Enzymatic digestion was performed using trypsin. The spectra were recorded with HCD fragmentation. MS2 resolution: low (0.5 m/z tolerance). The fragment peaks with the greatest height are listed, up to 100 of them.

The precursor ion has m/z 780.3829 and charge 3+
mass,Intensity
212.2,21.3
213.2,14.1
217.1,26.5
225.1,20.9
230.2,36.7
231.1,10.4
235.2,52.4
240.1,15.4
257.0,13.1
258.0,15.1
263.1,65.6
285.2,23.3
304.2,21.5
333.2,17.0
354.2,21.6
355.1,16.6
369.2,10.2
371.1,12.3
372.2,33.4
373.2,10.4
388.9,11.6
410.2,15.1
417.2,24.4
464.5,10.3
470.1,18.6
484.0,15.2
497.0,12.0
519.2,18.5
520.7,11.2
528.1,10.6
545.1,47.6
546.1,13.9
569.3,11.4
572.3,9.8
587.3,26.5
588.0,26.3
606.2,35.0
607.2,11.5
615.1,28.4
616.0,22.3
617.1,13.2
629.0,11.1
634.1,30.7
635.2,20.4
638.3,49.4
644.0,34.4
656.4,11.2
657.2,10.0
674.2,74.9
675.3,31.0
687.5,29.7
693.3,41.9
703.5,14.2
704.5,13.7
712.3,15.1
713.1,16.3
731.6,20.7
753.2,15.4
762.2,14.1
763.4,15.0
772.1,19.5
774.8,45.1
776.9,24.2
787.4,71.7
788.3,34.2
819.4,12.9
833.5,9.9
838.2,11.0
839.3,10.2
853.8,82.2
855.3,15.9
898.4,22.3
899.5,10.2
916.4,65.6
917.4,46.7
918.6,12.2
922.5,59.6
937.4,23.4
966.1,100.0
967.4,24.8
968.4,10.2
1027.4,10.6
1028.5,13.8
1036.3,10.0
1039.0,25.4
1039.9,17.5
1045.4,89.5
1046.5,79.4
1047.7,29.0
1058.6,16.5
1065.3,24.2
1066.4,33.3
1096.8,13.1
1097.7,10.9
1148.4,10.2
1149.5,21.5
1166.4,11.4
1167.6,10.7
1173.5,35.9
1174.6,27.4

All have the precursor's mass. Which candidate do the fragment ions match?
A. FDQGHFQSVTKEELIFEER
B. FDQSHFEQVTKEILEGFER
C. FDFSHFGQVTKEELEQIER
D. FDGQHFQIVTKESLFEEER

Best fit: C

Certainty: 0.99
Assigned peaks: a2 235.2 | b2 263.1 | b3 410.2 | y3 417.2 | y4-NH3 528.1 | y4 545.1 | y4 13C 546.1 | y9^2 587.3 | b5 634.1 | y16^3 644.0 | y5 674.2 | y5 13C 675.3 | y11^2 687.5 | b12^2 712.3 | a6 753.2 | b13^2 776.9 | y6 787.4 | y6 13C 788.3 | b14^2 833.5 | b7 838.2 | y14^2 853.8 | y7-H2O or b15^2 898.4 | y7 916.4 | y7 13C 917.4 | y8-H2O 1027.4 | y8-NH3 1028.5 | y17^2 1039.0 | y8 1045.4 | b10 1166.4 | y9 1173.5 | y9 13C 1174.6